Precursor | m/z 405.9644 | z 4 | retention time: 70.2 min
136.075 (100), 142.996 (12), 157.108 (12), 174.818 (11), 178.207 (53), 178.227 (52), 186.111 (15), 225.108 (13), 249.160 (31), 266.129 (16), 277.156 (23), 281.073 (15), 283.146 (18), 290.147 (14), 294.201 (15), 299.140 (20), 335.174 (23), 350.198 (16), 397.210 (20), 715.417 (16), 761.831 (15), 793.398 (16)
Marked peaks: y_3 +MGK (335.17) | y_7(2+) (397.21) | b_2 +IY (277.16) | a_2 (249.16) | immonium Y (136.08)
First choice: IYYFAAVAHLHMGK (tentative, 60%)

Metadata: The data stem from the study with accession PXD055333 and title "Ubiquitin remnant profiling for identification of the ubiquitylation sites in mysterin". Taxonomy: Homo sapiens. Recorded for this sample: strain: HEK293T; material: cells; extract: K-ε-GG ubiquitin remnant peptide enrichment. Digestion protease: trypsin. Fragmentation by HCD; spectra measured on Orbitrap Fusion Lumos.